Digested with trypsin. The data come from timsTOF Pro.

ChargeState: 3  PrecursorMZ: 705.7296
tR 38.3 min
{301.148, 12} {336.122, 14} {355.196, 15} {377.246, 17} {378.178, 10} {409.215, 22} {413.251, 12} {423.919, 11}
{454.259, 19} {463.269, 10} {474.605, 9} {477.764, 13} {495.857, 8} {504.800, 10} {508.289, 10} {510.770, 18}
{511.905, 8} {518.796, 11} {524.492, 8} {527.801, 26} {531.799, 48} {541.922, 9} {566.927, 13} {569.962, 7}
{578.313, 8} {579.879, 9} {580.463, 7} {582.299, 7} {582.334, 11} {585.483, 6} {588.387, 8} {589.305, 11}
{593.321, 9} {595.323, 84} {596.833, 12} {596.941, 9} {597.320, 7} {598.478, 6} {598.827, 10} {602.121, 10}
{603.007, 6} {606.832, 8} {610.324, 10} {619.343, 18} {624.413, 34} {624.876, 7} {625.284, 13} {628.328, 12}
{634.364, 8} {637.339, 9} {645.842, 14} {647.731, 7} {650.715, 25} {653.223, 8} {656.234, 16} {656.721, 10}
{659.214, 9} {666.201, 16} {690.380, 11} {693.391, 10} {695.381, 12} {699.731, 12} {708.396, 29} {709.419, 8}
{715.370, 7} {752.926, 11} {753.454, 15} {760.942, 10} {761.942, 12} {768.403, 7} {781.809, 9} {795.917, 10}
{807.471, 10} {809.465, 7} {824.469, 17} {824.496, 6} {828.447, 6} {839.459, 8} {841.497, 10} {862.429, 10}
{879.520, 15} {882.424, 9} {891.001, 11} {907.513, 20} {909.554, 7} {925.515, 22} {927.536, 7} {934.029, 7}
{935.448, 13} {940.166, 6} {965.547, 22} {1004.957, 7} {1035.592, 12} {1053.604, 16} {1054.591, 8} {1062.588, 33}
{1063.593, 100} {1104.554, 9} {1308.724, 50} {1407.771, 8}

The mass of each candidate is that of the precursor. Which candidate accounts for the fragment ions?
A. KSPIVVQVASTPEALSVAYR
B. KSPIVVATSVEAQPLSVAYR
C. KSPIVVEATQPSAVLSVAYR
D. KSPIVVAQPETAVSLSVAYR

Option C.

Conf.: very strong
Fragment annotation: y3 = 409.215, y4 = 508.289, y5 = 595.323, y6 = 708.396, y7 = 807.471, y9 = 965.547, y10 = 1062.588, y10++ = 531.799, y15++ = 795.917, b6 = 624.413, b7 = 753.454, b8 = 824.496, b9++ = 463.269, b10 = 1053.604, b12++ = 619.343, b13 = 1308.724, b14 = 1407.771, b15++ = 760.942, y12-H2O++ = 637.339, b9-H2O = 907.513, b9-H2O++ = 454.259, b10-H2O = 1035.592, b10-NH3++ = 518.796, b14-H2O++ = 695.381, precursor-H2O+++ = 699.731, int. ATQ = 301.148, int. PSAV = 355.196